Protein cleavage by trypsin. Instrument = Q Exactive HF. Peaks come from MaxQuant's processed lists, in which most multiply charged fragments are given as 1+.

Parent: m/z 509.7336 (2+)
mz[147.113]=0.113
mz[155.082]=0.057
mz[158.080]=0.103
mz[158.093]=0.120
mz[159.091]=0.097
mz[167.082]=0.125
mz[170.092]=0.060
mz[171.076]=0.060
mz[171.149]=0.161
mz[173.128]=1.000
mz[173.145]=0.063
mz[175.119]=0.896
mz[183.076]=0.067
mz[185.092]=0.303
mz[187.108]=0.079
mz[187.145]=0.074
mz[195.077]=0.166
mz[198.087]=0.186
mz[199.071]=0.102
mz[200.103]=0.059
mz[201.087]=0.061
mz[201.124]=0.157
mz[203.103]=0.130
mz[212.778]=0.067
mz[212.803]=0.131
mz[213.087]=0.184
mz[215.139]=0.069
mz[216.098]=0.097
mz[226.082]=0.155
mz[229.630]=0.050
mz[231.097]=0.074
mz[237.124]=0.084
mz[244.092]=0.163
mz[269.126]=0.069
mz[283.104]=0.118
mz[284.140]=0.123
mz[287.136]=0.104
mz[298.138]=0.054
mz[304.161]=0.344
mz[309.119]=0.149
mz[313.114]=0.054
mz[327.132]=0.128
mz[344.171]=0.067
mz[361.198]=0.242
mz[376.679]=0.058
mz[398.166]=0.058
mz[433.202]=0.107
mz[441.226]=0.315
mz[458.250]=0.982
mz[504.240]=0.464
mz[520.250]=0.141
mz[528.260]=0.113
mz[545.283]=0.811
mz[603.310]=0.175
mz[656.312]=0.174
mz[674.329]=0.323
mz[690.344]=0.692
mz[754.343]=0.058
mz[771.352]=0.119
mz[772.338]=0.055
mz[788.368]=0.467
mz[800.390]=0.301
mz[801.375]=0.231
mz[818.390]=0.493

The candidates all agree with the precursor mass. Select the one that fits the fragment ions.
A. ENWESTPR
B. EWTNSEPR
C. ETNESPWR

ETNESPWR, option C. The number of matched b and y ions is 2 for A, 1 for B and 7 for C.

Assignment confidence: 99%
Fragment matches:
* 158.093 = y1-NH3
* 159.091 = imm(W)
* 167.082 = internal-SP-H2O
* 175.119 = y1
* 185.092 = internal-SP
* 198.087 = internal-TN-H2O
* 203.103 = a2
* 213.087 = b2-H2O
* 216.098 = internal-TN
* 226.082 = internal-NE-H2O
* 231.097 = b2
* 244.092 = internal-NE
* 284.140 = internal-PW
* 327.132 = b3-H2O
* 344.171 = y2-NH3
* 361.198 = y2
* 441.226 = y3-NH3
* 458.250 = y3
* 528.260 = y4-NH3
* 545.283 = y4
* 656.312 = y5-H2O
* 674.329 = y5
* 788.368 = y6